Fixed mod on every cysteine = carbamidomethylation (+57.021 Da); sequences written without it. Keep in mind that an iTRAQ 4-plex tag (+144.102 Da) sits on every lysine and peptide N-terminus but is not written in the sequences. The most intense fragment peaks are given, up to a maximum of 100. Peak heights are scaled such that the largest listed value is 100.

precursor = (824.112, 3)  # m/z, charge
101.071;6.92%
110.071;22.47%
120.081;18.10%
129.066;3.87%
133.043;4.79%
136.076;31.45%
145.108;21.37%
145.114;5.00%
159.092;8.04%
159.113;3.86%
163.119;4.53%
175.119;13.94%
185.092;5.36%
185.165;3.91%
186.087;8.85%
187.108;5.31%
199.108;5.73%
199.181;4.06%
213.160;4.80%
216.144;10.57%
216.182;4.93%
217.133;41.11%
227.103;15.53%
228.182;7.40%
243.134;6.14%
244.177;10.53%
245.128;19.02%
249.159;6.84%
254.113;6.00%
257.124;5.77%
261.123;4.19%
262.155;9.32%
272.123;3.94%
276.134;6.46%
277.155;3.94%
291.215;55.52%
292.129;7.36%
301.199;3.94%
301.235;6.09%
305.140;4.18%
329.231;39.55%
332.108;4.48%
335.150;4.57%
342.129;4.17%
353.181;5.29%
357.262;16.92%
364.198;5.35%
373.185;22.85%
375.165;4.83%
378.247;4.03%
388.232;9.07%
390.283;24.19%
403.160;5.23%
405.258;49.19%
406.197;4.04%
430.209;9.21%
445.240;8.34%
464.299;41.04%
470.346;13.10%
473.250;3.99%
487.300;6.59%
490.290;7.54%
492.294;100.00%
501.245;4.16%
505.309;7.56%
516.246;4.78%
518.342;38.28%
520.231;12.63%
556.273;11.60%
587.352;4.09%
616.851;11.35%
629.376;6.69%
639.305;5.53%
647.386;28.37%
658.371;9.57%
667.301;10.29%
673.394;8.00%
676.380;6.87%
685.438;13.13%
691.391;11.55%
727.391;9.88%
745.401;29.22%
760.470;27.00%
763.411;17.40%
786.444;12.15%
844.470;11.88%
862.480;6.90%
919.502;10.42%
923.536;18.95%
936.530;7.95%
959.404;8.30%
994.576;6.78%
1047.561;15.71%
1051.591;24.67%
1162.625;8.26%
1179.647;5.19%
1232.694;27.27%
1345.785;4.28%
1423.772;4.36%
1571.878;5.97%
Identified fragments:
- 291.22: y1 +K
- 405.26: y2 +N
- 518.34: y3 +I
- 647.39: y4 +E
- 760.47: y5 +L
- 923.54: y6 +Y
- 994.58: y7 +A
- 1051.59: y8 +G
- 1179.65: y9 +Q
- 1423.77: y11 +PF
- 216.14: b1 +A
- 329.23: b2 +L
- 492.29: b3 +Y
- 676.38: b5 +PS
- 763.41: b6 +S
- 862.48: b7 +V
- 919.50: b8 +G
- 1047.56: b9 +Q
- 388.23: y2-NH3
- 629.38: y4-H2O
- 1162.63: y9-NH3
- 658.37: b5-H2O
- 745.40: b6-H2O
- 844.47: b7-H2O
- 301.24: a2
- 464.30: a3
- 129.07: GA internal
- 159.11: SV-CO internal
- 185.09: PS internal
- 186.09: GQ internal
- 187.11: SV internal
- 217.13: PF-CO internal
- 243.13: LE internal
- 245.13: PF internal
- 249.16: LY-CO internal
- 254.11: PSS-H2O internal
- 257.12: QGA internal
- 261.12: YP internal
- 272.12: PSS internal
- 276.13: FQ internal
- 277.16: LY internal
- 292.13: GAY internal
- 373.19: QPF internal
- 406.20: YLE internal
- 430.21: GQPF internal
- 501.25: QPFQ internal
- 556.27: PSSVGQ internal
- 101.07: Q immonium
- 120.08: F immonium
- 136.08: Y immonium
- 145.11: whole tag
Top hit: ALYPSSVGQPFQGAYLEINK
Chance of being right: 0.99
Competing matches: none found
Modified residues: only the fixed ones; Elemental formula: C109[13C]6H176N26[15N]2O32; Calculated monoisotopic mass: 2469.3147 Da; Matched intensity: 67%; Protein's organism: Mus musculus; Precursor neutral mass: 2469.314 Da; Residues the ladder does not order: P4-S5, P10-F11

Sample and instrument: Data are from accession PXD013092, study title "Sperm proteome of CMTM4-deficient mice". The material is from Mus musculus. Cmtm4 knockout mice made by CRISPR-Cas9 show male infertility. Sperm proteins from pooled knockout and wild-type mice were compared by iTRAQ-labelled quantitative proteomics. Sample conditions: material: sperm; itraq mix: Cmtm4 knockout and wild type. Enzymatic digestion was performed using trypsin. What were the spectra measured on? Q Exactive.